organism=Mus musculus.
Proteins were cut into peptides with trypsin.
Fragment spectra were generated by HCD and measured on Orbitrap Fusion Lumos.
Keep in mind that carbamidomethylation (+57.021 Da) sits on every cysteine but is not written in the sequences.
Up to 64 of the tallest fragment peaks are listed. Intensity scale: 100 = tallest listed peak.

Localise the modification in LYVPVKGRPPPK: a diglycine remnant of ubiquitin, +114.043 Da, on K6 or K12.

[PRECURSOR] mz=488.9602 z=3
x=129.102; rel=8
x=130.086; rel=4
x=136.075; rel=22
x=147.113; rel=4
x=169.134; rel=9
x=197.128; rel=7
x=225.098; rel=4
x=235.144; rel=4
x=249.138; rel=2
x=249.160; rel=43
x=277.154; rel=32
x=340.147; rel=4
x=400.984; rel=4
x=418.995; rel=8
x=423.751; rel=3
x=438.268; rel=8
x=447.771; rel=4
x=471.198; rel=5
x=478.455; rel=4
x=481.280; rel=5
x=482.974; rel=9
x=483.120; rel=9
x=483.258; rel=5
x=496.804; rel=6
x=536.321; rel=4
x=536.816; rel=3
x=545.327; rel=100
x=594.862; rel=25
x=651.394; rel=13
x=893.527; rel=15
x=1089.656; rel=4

y1 at 147.113, y4 at 438.268 and y6 at 651.394 can be explained by K6 but not by K12. So it is K6: LYVPVK[+114.0429]GRPPPK.

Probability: 0.99
Fragment ions: y1-H2O (129.102) | y1-NH3 (130.086) | imm Y (136.075) | y1 (147.113) | int VP-CO (169.134) | int VP (197.128) | a2 (249.160) | b2 (277.154) | y4 (438.268) | y8++ (496.804) | y9-NH3++ (536.816) | y9++ (545.327) | y10++ (594.862) | y6 (651.394) | y7 (893.527) | y9 (1089.656)